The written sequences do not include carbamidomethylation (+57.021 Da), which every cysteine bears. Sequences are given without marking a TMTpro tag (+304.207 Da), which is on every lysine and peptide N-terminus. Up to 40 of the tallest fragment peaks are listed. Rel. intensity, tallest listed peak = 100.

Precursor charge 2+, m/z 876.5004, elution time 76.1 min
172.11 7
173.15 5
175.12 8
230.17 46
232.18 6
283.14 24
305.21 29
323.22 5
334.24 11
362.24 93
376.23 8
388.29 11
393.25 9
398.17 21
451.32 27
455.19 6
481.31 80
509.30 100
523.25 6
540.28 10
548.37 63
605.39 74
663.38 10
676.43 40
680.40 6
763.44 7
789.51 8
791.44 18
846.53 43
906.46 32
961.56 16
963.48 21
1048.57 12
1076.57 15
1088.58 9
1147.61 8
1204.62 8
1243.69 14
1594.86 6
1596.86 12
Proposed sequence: GFPGQDGLAGPK
Probability: 99%
Precursor mass error: -0.0 ppm
Bonds covered: 10 of 11
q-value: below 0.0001
Protein: Collagen alpha-1(II) chain (Col2a1, P28481)
Protein positions: 516-527
Organism: Mus musculus
Measured neutral mass: 1750.986 Da
Order taken from the database: P3-G4
Identified fragments: 283.14 PGQ internal | 305.21 intact tag | 334.24 a1 | 362.24 b1 | 398.17 PGQD internal | 451.32 y1 | 455.19 PGQDG internal | 481.31 a2 | 509.30 b2 | 548.37 y2 | 605.39 y3 | 663.38 b4 | 676.43 y4 | 763.44 a5 | 789.51 y5 | 791.44 b5 | 846.53 y6 | 906.46 b6 | 961.56 y7 | 963.48 b7 | 1048.57 a8 | 1076.57 b8 | 1147.61 b9 | 1204.62 b10 | 1243.69 y10

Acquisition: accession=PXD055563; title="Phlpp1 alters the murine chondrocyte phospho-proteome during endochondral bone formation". Material from Mus musculus was analysed. Sample details: material: chondrocytes; extract: total protein (unenriched); fraction: 09. Digestion was done with trypsin. The instrument in this experiment was Orbitrap Fusion Lumos.